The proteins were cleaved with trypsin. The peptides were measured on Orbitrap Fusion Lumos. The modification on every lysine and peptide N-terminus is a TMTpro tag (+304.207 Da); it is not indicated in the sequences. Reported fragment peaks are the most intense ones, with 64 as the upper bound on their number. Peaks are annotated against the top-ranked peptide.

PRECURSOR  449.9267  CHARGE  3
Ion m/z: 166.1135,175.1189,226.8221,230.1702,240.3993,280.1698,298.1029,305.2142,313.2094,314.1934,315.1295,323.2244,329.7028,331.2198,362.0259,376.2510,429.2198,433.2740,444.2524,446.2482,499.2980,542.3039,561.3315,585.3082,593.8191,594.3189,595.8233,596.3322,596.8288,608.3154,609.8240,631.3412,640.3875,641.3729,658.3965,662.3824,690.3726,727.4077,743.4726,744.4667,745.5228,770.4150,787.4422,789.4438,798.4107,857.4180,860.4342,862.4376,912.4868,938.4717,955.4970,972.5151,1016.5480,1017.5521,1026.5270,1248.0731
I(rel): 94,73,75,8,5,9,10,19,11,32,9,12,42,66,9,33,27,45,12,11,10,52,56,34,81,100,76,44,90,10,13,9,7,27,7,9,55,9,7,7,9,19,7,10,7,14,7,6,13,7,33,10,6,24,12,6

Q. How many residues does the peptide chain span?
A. Peptide length = 9 residues.

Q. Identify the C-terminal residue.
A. R, that is, arginine.

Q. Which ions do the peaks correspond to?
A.
175.1189,y1+
331.2198,y2+
166.1135,y2++
446.2482,y3+
280.1698,y4++
658.3965,y5+
329.7028,y5++
787.4422,y6+
972.5151,y8+
376.2510,b1+
433.2740,b2+
561.3315,b3+
690.3726,b4+
789.4438,b5+
1017.5521,b7+
313.2094,y2-H2O+
314.1934,y2-NH3+
429.2198,y3-NH3+
542.3039,y4-NH3+
641.3729,y5-NH3+
770.4150,y6-NH3+
955.4970,y8-NH3+
662.3824,a4+
444.2524,parent-NH3+++
315.1295,GQE internal
305.2142,tag ion

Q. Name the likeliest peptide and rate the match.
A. AGQEVLN[Deamidated]RR
Confidence: 99%

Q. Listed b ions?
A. b1, b2, b3, b4, b5 and b7.

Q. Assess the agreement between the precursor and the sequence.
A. Computed m/z 449.9270, giving -0.6 ppm error.